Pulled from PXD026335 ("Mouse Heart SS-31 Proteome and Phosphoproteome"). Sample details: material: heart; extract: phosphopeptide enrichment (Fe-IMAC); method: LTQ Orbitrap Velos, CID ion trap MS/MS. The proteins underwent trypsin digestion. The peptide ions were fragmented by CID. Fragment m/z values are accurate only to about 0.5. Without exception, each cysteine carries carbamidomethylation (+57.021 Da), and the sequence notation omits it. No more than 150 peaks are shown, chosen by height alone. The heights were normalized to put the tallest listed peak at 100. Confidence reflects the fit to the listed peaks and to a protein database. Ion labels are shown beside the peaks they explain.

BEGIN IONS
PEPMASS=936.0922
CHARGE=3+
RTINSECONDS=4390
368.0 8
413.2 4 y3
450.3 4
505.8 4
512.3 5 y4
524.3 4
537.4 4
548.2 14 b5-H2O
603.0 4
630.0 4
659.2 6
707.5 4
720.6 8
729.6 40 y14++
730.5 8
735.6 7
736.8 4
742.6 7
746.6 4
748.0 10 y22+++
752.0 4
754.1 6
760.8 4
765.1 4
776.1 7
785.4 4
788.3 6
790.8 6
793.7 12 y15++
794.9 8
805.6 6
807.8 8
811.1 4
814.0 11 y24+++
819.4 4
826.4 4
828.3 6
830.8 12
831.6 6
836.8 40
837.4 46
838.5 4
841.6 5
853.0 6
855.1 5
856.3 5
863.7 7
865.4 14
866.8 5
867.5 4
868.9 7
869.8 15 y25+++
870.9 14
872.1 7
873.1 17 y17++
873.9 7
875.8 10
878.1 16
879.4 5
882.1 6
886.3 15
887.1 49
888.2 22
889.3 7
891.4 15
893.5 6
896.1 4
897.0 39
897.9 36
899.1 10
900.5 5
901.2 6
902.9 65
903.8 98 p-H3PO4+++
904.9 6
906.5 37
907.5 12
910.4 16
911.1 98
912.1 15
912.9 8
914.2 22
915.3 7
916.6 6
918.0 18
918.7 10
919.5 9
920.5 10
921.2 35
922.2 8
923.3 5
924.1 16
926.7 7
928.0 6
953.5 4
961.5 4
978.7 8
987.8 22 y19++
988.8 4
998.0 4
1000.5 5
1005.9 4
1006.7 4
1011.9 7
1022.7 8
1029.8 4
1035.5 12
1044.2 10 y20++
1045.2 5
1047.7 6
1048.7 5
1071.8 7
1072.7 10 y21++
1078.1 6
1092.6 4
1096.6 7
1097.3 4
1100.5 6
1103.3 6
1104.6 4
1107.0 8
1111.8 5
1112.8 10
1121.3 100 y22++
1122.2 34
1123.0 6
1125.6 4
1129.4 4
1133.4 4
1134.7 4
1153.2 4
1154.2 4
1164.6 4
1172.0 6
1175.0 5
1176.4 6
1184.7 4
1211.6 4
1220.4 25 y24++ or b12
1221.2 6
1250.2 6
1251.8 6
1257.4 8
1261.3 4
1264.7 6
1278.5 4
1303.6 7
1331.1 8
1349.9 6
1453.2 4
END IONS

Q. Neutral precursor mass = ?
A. The value is 2805.255 Da, the product of (m/z − 1.00728) and 3.

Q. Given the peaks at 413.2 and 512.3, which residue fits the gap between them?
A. Measured gap 99.1 versus residue mass 99.1: a match to valine (V).

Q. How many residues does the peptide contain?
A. 27 residues.

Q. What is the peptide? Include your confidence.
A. AES(+79.97)PTPGLTQGTEPGAGQEGAMFVHTR, 0.85; alternatively AESPT(+79.97)PGLTQGTEPGAGQEGAMFVHTR, 0.10
Same sequence; the site is what is uncertain.

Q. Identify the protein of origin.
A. Vacuolar fusion protein MON1 homolog A (Mon1a, Q6PDG8), residues 29 to 55.